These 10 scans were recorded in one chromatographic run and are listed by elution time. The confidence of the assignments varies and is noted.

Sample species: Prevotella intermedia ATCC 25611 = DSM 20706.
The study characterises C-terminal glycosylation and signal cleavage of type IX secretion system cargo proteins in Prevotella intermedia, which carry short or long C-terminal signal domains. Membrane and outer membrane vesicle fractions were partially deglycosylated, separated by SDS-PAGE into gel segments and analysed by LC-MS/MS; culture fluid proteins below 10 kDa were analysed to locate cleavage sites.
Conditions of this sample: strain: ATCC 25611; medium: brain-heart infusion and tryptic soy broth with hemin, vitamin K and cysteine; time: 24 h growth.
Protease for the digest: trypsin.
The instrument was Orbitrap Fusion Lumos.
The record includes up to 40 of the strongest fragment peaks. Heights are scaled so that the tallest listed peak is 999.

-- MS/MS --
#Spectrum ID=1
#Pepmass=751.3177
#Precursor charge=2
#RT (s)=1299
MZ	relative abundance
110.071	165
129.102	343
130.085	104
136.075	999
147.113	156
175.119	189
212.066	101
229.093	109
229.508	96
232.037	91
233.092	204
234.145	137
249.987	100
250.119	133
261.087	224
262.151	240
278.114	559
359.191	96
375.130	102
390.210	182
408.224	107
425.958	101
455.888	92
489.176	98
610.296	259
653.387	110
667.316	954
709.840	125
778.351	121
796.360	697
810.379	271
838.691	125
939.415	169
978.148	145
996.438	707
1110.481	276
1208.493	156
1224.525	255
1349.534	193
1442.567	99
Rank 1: YNNNGE[Methyl]EGGYQSR
Match probability: 80%
Other possibilities: YNNNGEE[Methyl]GGYQSR (10%)
The peaks do not settle the modification site.
Assignments (best match):
m/z 136.075: imm(Y)
m/z 667.316: y6
m/z 996.438: y9
m/z 796.360: y7
m/z 278.114: b2
m/z 1110.481: y10
m/z 610.296: y5
m/z 1224.525: y11
m/z 262.151: y2
m/z 261.087: b2-17
m/z 175.119: y1
m/z 390.210: y3
m/z 939.415: y8
m/z 250.119: a2
m/z 778.351: y7-18
m/z 229.093: internal-NN
m/z 375.130: b3-17
m/z 489.176: b4-17

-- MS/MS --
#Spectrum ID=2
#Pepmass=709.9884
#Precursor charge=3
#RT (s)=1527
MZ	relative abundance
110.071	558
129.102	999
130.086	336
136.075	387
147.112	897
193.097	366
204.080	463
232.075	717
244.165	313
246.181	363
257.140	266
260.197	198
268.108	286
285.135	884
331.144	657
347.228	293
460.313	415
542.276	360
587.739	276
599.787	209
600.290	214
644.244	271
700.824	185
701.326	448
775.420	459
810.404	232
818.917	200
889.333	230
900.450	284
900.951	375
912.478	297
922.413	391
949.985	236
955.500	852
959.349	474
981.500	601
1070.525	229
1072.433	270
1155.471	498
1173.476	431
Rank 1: no confident match

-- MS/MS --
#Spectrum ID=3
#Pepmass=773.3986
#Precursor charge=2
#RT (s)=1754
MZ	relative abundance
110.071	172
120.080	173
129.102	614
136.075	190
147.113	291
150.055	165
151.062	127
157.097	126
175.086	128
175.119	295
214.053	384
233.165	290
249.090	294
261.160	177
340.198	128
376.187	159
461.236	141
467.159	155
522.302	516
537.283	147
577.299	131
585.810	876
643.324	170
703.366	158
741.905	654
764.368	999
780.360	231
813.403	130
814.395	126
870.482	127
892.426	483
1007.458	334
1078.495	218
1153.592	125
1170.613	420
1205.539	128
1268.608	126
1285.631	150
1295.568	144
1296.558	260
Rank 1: IFDPNKQLENAEK
Match probability: 99%
Assignments:
m/z 585.810: y10^2
m/z 129.102: y1-18
m/z 1170.613: y10
m/z 147.113: y1
m/z 233.165: a2
m/z 261.160: b2
m/z 120.080: imm(F)
m/z 643.324: y11^2
m/z 376.187: b3
m/z 703.366: y6
m/z 1285.631: y11
m/z 537.283: y9^2
m/z 461.236: y4
m/z 577.299: y10-17^2
m/z 340.198: internal-PNK
m/z 1268.608: y11-17
m/z 814.395: y7-17
m/z 1153.592: y10-17

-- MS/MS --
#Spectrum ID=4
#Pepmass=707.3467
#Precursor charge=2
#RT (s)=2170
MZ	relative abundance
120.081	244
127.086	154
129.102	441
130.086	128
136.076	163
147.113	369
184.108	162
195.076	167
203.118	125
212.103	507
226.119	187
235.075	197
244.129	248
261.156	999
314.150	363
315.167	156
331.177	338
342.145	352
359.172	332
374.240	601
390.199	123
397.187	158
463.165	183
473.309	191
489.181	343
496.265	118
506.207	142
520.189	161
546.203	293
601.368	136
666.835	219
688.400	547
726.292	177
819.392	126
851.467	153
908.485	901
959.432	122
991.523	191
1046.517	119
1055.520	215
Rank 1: [Delta:H(2)C(2)]-QGFM[Oxidation]GYSQVINK
Match probability: 65%
Assignments:
m/z 261.156: y2
m/z 908.485: y8
m/z 374.240: y3
m/z 688.400: y6
m/z 212.103: b2
m/z 129.102: y1-18
m/z 147.113: y1
m/z 342.145: b3-17
m/z 489.181: b4-17
m/z 331.177: a3
m/z 359.172: b3
m/z 546.203: b5-17
m/z 244.129: y2-17
m/z 120.081: imm(F)
m/z 1055.520: y9
m/z 991.523: y9-64
m/z 473.309: y4
m/z 726.292: b6
m/z 195.076: b2-17
m/z 136.076: imm(Y)
m/z 184.108: a2
m/z 315.167: internal-SQV
m/z 127.086: a1
m/z 851.467: y7
m/z 506.207: b4
m/z 601.368: y5
m/z 130.086: y1-17

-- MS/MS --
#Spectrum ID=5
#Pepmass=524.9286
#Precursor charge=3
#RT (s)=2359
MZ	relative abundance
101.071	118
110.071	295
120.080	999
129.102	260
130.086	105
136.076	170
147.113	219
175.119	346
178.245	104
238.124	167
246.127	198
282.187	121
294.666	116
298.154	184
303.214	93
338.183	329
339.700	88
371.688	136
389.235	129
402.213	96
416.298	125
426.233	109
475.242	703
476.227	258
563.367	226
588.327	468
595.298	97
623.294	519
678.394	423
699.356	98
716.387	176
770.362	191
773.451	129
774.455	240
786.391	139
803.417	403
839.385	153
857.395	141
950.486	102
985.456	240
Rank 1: [Acetyl]-YRNFFSQLHYR
Match probability: 90%
Assignments:
m/z 120.080: imm(F)
m/z 475.242: y3
m/z 623.294: b4
m/z 588.327: y4
m/z 803.417: y6
m/z 175.119: y1
m/z 338.183: y2
m/z 110.071: imm(H)
m/z 476.227: b3
m/z 985.456: b7
m/z 770.362: b5
m/z 716.387: y5
m/z 136.076: imm(Y)
m/z 238.124: y3^2
m/z 839.385: b6-18
m/z 857.395: b6
m/z 786.391: y6-17
m/z 101.071: imm(Q)
m/z 294.666: y4^2
m/z 950.486: y7
m/z 699.356: y5-17
m/z 595.298: a4
m/z 402.213: y6^2

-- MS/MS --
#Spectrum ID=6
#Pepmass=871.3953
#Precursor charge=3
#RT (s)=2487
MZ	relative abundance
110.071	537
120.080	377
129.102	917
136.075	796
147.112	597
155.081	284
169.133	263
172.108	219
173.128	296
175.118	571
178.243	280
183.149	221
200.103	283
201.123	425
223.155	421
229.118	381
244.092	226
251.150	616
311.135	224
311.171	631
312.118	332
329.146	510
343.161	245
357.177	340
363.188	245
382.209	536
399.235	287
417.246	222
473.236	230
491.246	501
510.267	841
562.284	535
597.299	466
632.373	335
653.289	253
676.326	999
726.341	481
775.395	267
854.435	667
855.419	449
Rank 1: QAEVQDIIDSTDAW[Dioxidation]NM[Oxidation]DSKLER
Match probability: 35%
Assignments:
m/z 175.118: y1
m/z 329.146: b3
m/z 632.373: y5
m/z 312.118: b3-17
m/z 399.235: y3-18
m/z 200.103: b2
m/z 653.289: b6-18
m/z 311.135: b3-18
m/z 417.246: y3
m/z 172.108: a2

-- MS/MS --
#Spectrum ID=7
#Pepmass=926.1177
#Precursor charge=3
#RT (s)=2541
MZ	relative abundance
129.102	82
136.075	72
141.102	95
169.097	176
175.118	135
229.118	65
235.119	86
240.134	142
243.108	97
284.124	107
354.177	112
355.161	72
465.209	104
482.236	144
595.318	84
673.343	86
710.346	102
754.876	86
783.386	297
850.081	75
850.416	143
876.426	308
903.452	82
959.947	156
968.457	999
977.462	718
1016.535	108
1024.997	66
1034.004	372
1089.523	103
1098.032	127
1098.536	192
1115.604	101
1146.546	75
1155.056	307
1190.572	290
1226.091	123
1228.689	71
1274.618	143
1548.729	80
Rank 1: IDPAANQIW[Oxidation]WGYGTETENRGGLGVR
Match probability: 85%
Assignments:
m/z 968.457: y17-18^2
m/z 977.462: y17^2
m/z 1034.004: y18^2
m/z 876.426: y16^2
m/z 1155.056: y20^2
m/z 783.386: y15^2
m/z 1190.572: y21^2
m/z 1098.536: y19^2+i
m/z 169.097: internal-PA
m/z 482.236: internal-PAANQ
m/z 850.416: y23^3+i
m/z 1274.618: y23^2
m/z 240.134: internal-PAA
m/z 175.118: y1
m/z 1098.032: y19^2
m/z 1226.091: y22^2
m/z 354.177: internal-PAAN
m/z 284.124: internal-DPA
m/z 1089.523: y19-17^2
m/z 710.346: b7
m/z 243.108: internal-NQ
m/z 141.102: internal-PA-28
m/z 754.876: y14^2
m/z 673.343: y13^2
m/z 595.318: internal-PAANQI
m/z 1548.729: y15-17
m/z 1146.546: y20-17^2
m/z 850.081: y23^3
m/z 136.075: imm(Y)
m/z 355.161: internal-DPAA
m/z 1024.997: y18-18^2
m/z 229.118: b2

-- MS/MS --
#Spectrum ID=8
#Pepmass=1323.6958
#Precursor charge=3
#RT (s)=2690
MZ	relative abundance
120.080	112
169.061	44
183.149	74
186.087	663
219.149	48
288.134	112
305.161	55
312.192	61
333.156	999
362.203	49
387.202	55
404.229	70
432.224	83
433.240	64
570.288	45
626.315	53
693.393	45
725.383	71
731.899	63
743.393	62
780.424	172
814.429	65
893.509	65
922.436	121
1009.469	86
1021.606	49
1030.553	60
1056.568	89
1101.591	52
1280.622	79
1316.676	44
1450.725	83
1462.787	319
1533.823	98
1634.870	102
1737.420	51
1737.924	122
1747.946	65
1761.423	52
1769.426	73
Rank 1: ANFVPITGSLTVANK[Carboxymethyl]PYM[Oxidation]VEVLTAPTDATISFIASQK
Match probability: 30%
Assignments:
m/z 333.156: b3
m/z 186.087: b2
m/z 780.424: y7
m/z 1737.924: y33-64^2+i
m/z 120.080: imm(F)
m/z 432.224: b4
m/z 1769.426: y33^2
m/z 725.383: y14^2
m/z 404.229: a4
m/z 893.509: y8
m/z 433.240: y4
m/z 312.192: internal-PIT
m/z 305.161: a3
m/z 1101.591: b11
m/z 1737.420: y33-64^2
m/z 362.203: y3
m/z 693.393: y6
m/z 169.061: b2-17

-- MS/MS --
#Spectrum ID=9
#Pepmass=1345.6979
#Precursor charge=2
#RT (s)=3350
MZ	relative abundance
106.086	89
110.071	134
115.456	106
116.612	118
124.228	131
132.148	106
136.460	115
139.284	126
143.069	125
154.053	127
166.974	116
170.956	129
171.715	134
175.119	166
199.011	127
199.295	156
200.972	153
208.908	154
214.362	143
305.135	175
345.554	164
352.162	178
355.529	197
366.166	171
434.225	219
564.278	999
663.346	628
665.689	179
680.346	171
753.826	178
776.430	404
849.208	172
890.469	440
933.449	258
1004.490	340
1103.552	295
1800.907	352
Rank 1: [Delta:H(2)C(2)]-VSVHDVINPSTGELIVAAGEEITEGK
Match probability: 40%
Assignments:
m/z 564.278: b5
m/z 663.346: b6
m/z 890.469: b8
m/z 776.430: b7
m/z 1800.907: y18
m/z 1004.490: y10
m/z 1103.552: y11
m/z 933.449: y9
m/z 434.225: y4
m/z 352.162: internal-VHD
m/z 110.071: imm(H)

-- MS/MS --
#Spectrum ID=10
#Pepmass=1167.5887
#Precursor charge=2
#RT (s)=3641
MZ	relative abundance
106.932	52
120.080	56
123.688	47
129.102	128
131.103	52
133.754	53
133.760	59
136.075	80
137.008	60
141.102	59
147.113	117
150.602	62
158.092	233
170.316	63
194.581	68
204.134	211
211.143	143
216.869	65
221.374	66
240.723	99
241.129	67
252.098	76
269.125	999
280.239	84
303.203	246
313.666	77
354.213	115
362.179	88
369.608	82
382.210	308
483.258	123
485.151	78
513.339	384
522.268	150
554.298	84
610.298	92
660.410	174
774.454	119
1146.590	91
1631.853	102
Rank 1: [Delta:H(2)C(2)]-NQITGYLVDNDGMINFPIVGK
Match probability: 85%
Assignments:
m/z 269.125: b2
m/z 513.339: y5
m/z 382.210: b3
m/z 303.203: y3
m/z 204.134: y2
m/z 660.410: y6
m/z 522.268: b5-18
m/z 211.143: internal-PI
m/z 129.102: y1-18
m/z 483.258: b4
m/z 774.454: y7
m/z 147.113: y1
m/z 354.213: a3
m/z 1631.853: y15
m/z 136.075: imm(Y)
m/z 252.098: b2-17
m/z 241.129: a2
m/z 120.080: imm(F)